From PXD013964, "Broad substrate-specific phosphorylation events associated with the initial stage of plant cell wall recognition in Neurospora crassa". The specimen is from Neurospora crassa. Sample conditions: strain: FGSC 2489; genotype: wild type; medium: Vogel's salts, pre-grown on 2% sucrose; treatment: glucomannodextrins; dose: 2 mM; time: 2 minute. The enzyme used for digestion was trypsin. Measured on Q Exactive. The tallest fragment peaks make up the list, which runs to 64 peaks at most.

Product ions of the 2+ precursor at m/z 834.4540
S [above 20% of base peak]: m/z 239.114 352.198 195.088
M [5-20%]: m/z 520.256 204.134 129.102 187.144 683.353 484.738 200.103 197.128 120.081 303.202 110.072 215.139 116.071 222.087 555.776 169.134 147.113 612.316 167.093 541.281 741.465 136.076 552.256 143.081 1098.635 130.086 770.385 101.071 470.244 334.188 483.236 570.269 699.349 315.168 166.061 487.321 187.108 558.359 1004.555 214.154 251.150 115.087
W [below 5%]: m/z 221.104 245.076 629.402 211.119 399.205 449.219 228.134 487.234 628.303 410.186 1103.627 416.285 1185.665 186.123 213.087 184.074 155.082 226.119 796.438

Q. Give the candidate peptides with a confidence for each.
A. THLMSPVMAAAAAIVGK
Probability correct: 99%

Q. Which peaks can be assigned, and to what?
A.
- 239.114: b2
- 352.198: b3
- 520.256: b10^2+
- 204.134: y2
- 129.102: y1-18
- 683.353: b14^2+
- 484.738: b9^2+
- 197.128: internal PV
- 303.202: y3
- 110.072: imm(H)
- 555.776: b11^2+
- 169.134: internal PV-28
- 147.113: y1
- 541.281: internal PVMAAA
- 552.256: b5-18
- 143.081: internal AA
- 1098.635: y12
- 130.086: y1-17
- 470.244: internal PVMAA
- 334.188: b3-18
- 483.236: b4
- 570.269: b5
- 487.321: y5
- 187.108: y2-17
- 558.359: y6
- 251.150: internal HL
- 115.087: internal AA-28
- 221.104: b2-18
- 629.402: y7
- 211.119: a2
- 399.205: internal PVMA
- 449.219: b8^2+
- 416.285: y4
- 1185.665: y13
- 186.123: y2-18

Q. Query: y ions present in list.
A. y1, y2, y3, y4, y5, y6, y7, y12 and y13.

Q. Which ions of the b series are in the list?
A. b2, b3, b4, b5, b8, b9, b10, b11 and b14.

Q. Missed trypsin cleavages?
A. Zero.